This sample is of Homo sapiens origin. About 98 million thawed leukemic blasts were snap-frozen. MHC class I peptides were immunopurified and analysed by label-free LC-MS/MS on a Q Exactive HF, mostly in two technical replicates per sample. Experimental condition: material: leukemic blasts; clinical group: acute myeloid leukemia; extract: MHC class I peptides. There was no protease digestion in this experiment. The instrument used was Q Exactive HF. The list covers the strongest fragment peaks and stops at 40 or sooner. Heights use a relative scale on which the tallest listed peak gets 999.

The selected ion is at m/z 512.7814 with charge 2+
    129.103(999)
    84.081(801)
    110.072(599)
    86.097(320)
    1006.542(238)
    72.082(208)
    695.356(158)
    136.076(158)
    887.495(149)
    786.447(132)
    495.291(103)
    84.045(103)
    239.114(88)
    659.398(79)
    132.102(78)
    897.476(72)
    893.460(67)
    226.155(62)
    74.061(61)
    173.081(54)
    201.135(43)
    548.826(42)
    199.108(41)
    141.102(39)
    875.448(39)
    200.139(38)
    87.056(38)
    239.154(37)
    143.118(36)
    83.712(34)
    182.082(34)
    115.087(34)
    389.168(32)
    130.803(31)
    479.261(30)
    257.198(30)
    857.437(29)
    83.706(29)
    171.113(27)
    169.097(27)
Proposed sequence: HTARTQPTL [very high, 99%]
Mods: none | Molecular formula: C43H73N15O14 | Calculated monoisotopic mass: 1023.5461 Da | Precursor error: +2.1 ppm | Bonds covered: 4 of 8 | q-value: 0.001 | Observed mass: 1023.548 Da
Fragment annotation: 74.061 imm. T | 84.045 imm. Q-NH3 | 86.097 imm. L/I | 110.072 imm. H | 132.102 y1 | 239.114 b2 | 695.356 b6 | 786.447 y7 | 875.448 b8-H2O | 887.495 y8 | 893.460 b8